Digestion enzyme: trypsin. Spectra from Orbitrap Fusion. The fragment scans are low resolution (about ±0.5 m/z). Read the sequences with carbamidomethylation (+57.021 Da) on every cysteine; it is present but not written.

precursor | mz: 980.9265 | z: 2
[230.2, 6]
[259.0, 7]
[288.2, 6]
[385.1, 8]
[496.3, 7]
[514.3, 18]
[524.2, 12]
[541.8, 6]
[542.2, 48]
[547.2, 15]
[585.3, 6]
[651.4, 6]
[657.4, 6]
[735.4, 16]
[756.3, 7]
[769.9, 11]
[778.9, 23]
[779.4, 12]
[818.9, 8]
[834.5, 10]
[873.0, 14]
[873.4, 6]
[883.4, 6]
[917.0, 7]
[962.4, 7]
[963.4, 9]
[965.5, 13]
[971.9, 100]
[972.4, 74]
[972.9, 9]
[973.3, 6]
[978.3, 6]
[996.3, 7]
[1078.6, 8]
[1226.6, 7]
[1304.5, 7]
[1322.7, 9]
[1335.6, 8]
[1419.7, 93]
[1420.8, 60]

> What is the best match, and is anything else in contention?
{"ESGMHPDEIMVSESQER": "almost certain"}

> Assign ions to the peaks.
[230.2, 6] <unknown>
[259.0, 7] <unknown>
[288.2, 6] <unknown>
[385.1, 8] <unknown>
[496.3, 7] <unknown>
[514.3, 18] <a5>
[524.2, 12] <b5-H2O>
[541.8, 6] <unknown>
[542.2, 48] <b5>
[547.2, 15] <unknown>
[585.3, 6] <unknown>
[651.4, 6] <unknown>
[657.4, 6] <b12++>
[735.4, 16] <y6>
[756.3, 7] <unknown>
[769.9, 11] <y13-H2O++>
[778.9, 23] <y13++>
[779.4, 12] <unknown>
[818.9, 8] <unknown>
[834.5, 10] <y7>
[873.0, 14] <y15++>
[873.4, 6] <unknown>
[883.4, 6] <b8>
[917.0, 7] <unknown>
[962.4, 7] <unknown>
[963.4, 9] <unknown>
[965.5, 13] <y8>
[971.9, 100] <p-H2O++>
[972.4, 74] <unknown>
[972.9, 9] <unknown>
[973.3, 6] <unknown>
[978.3, 6] <b9-H2O>
[996.3, 7] <b9>
[1078.6, 8] <y9>
[1226.6, 7] <b11>
[1304.5, 7] <y11-H2O>
[1322.7, 9] <y11>
[1335.6, 8] <unknown>
[1419.7, 93] <y12>
[1420.8, 60] <y12 M+1>

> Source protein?
Phosphoribosylformylglycinamidine synthase subunit PurL (purL, A9A5G5), residues 282 to 298.

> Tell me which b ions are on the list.
b5, b8, b9, b11 and b12.

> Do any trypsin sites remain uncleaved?
No, none.

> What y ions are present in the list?
y6, y7, y8, y9, y11, y12, y13 and y15.